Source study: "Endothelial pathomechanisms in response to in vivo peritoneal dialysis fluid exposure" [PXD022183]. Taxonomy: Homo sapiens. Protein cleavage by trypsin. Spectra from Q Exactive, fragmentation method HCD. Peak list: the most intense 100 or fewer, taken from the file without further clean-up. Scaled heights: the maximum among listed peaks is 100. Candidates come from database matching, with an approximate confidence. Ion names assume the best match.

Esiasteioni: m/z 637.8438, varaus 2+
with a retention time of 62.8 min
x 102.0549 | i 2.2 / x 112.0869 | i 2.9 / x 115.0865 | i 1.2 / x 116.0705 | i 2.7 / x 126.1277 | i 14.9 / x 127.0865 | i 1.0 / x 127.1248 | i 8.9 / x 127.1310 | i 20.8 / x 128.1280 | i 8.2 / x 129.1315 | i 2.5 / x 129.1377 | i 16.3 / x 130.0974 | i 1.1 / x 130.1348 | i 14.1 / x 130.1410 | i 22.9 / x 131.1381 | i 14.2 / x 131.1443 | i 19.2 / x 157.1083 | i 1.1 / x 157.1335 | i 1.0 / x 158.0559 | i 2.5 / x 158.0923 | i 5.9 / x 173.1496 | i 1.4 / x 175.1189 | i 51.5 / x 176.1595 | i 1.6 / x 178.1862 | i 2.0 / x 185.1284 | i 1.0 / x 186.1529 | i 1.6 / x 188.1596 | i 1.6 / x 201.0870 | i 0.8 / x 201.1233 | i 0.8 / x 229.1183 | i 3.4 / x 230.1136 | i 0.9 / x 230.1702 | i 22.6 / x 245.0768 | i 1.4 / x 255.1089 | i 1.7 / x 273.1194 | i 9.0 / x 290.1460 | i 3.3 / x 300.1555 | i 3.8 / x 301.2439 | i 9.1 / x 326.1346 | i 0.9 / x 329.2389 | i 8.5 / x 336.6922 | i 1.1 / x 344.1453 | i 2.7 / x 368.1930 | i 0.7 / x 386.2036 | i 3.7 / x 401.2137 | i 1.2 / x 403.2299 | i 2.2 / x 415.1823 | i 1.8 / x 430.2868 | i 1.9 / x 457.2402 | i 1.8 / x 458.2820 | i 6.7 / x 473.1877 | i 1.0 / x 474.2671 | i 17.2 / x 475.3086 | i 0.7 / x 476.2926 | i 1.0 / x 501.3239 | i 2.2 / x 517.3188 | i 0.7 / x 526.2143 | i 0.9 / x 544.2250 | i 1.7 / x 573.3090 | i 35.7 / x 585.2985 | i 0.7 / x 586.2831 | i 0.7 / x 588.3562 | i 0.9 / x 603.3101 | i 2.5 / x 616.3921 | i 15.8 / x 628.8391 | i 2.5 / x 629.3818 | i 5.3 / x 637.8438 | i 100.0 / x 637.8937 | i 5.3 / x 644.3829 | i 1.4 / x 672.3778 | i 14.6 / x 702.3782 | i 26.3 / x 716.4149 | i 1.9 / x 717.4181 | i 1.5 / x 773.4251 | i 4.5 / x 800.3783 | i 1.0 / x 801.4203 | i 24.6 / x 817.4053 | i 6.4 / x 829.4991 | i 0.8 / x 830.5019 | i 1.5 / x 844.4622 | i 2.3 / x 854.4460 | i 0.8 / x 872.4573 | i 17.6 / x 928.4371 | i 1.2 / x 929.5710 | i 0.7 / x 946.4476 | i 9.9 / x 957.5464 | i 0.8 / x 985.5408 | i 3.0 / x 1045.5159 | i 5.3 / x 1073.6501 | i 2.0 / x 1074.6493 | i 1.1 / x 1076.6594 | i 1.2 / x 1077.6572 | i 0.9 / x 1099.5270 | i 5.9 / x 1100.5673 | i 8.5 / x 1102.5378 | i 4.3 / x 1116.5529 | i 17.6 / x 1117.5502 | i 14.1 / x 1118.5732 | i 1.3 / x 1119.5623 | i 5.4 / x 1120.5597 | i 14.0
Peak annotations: y1 +R 175.1189 | y2 +D 290.1460 | y3 +L 403.2299 | y4 +A 474.2671 | y5 +E 603.3101 | y6 +V 702.3782 | y7 +D 817.4053 | y8 +E 946.4476 | b1 +[+229.1629]-V 329.2389 | b2 +E 458.2820 | b3 +D 573.3090 | b4 +V 672.3778 | b5 +E 801.4203 | b6 +A 872.4573 | b7 +L 985.5408 | b8 +D 1100.5673 | y1-H2O 157.1083 | y1-NH3 158.0923 | y2-NH3 273.1194 | y3-NH3 386.2036 | y4-NH3 457.2402 | y5-H2O 585.2985 | y5-NH3 586.2831 | y7-NH3 800.3783 | y8-H2O 928.4371 | b6-H2O 854.4460 | a1 301.2439 | a2 430.2868 | a4 644.3829 | a5 773.4251 | a6 844.4622 | a7 957.5464 | parent-H2O²⁺ 628.8391 | parent²⁺ 637.8438 | internal AL-CO 157.1335 | internal AL 185.1284 | internal EA 201.0870 | internal VE-CO 201.1233 | internal VE 229.1183 | internal ED 245.0768 | internal VEA 300.1555 | internal EDV-H2O 326.1346 | internal EDV 344.1453 | internal DVEA 415.1823 | internal EDVE 473.1877 | imm. E 102.0549 | imm. R-NH3 112.0869 | intact tag 230.1702 | tag reporter 126.1277 | tag reporter 127.1248 | tag reporter 127.1310 | tag reporter 128.1280 | tag reporter 129.1315 | tag reporter 129.1377 | tag reporter 130.1348 | tag reporter 130.1410 | tag reporter 131.1381 | tag reporter 131.1443
Peptide matches:
- [+229.1629]-VEDVEALDR	0.99
Mods: a TMT 6/10/11-plex tag on the N-terminus | Share of listed intensity explained: 81% | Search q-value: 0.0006 | Source protein: Glycogen phosphorylase, brain form (PYGB, P11216) | Residues: 716-724 | Order not shown by the fragments: none